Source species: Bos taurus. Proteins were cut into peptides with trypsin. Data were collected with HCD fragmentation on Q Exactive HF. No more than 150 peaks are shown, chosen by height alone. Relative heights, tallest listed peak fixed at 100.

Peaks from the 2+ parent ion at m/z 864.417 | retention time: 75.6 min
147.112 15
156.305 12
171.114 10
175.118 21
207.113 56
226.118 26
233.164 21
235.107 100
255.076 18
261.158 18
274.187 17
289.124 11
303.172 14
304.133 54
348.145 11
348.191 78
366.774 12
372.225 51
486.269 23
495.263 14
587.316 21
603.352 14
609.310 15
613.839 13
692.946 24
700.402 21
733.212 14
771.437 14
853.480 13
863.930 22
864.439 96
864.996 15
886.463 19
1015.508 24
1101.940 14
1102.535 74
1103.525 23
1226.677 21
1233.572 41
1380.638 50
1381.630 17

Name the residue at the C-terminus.
Lysine (K)

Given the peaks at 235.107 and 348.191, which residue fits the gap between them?
A residue mass of 113.084, that of leucine or isoleucine (L/I), matches the observed gap of 113.084.

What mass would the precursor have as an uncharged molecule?
It comes to 1726.819 Da, via (m/z − 1.00728) × 2.

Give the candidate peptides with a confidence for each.
#1 SFIFMSEDALTNPQK	very high

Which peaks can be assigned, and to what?
147.112 y1 +K
372.225 y3 +PQ
486.269 y4 +N
587.316 y5 +T
700.402 y6 +L
771.437 y7 +A
886.463 y8 +D
1015.508 y9 +E
1102.535 y10 +S
1233.572 y11 +M
1380.638 y12 +F
235.107 b2 +SF
348.191 b3 +I
495.263 b4 +F
207.113 a2
226.118 internal-PQ
233.164 internal-FI-CO
261.158 internal-FI
1381.630 y12 13C